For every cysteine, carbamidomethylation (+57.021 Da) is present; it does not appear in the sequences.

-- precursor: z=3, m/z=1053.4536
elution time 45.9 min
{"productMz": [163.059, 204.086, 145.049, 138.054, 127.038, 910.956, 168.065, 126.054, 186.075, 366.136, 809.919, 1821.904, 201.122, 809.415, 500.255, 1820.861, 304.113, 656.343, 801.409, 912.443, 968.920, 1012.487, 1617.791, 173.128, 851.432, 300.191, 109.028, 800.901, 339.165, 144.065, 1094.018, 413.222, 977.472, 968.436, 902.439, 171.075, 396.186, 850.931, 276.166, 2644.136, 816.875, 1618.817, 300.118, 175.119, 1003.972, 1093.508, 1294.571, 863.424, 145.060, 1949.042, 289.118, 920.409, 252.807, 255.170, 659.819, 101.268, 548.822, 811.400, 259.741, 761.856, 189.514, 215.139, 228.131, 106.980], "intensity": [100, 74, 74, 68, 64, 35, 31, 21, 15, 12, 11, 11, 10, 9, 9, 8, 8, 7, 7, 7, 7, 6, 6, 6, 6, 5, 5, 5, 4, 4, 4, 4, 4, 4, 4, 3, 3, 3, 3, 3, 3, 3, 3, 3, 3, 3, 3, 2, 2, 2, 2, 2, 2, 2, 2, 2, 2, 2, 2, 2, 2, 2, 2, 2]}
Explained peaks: 175.12 [y1] | 276.17 [y2] | 413.22 [y3] | 500.26 [y4] | 656.34 [y6] | 977.47 [y9] | 659.82 [y12^2] | 201.12 [b2] | 300.19 [b3] | 801.41 [y7-H2O] | 902.44 [y8-H2O] | 173.13 [a2] | 138.05 [HexNAc fragment] | 144.07 [HexNAc fragment] | 168.07 [HexNAc-2H2O] | 186.08 [HexNAc-H2O] | 204.09 [HexNAc] | 366.14 [HexHexNAc] | 809.42 [Y0^2] | 910.96 [Y1^2] | 1012.49 [Y2^2] | 1093.51 [Y3^2] | 228.13 [int. LN] | 809.92 [Y0^2 iso1] | 1094.02 [Y3^2 iso1]
Candidates: {"SIVLNN(HexNAc2Hex7)GTYGVSHTR": 0.90}
Elemental formula: C127H208N24O68
Intensity explained: 46%
Bond coverage: 8 of 14
Order taken from the database: S1-I2, L4-N6, G7-Y9, G10-V11

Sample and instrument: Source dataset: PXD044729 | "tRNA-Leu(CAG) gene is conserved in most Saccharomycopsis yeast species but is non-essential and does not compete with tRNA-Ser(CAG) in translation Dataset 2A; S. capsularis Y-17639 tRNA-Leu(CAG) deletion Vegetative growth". Species: Saccharomycopsis capsularis. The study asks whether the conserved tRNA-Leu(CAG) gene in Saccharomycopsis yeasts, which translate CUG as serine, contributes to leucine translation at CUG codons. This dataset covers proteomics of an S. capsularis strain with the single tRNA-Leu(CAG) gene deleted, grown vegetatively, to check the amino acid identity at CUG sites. Sample conditions: strain: NRRL Y-17639; genotype: tRNA-Leu(CAG) deletion; material: cells; medium: YPD agar; time: 3 days vegetative growth. Protease for the digest: trypsin. Fragmentation: HCD; instrument: Q Exactive.